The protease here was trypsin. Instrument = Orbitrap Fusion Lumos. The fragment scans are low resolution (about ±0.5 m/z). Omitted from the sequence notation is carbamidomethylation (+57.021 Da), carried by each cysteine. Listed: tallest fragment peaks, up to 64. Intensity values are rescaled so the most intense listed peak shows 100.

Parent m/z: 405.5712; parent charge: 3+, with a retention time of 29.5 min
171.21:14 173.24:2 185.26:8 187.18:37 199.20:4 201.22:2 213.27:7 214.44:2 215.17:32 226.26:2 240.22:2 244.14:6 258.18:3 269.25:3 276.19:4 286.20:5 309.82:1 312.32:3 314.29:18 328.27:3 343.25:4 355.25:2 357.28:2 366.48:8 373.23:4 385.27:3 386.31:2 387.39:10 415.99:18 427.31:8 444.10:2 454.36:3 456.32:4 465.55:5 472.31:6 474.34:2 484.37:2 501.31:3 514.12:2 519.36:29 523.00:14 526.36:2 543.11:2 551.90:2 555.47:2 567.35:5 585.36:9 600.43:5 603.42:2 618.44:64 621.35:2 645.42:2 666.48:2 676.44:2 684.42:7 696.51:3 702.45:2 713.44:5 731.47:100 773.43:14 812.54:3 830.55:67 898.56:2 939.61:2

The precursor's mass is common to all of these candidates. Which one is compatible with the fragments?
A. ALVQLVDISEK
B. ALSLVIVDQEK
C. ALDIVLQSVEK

The answer is B. Matches among the b and y ions: 3 for A, 14 for B and 3 for C.

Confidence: 99%
Labelled peaks:
m/z 276.19: y2 +EK
m/z 519.36: y4 +DQ
m/z 618.44: y5 +V
m/z 731.47: y6 +I
m/z 366.48: y6 2+
m/z 830.55: y7 +V
m/z 415.99: y7 2+
m/z 472.31: y8 2+ +L
m/z 185.26: b2 +AL
m/z 385.27: b4 +SL
m/z 484.37: b5 +V
m/z 696.51: b7 +IV
m/z 939.61: b9 +DQ
m/z 387.39: y3-NH3
m/z 501.31: y4-H2O
m/z 600.43: y5-H2O
m/z 713.44: y6-H2O
m/z 812.54: y7-H2O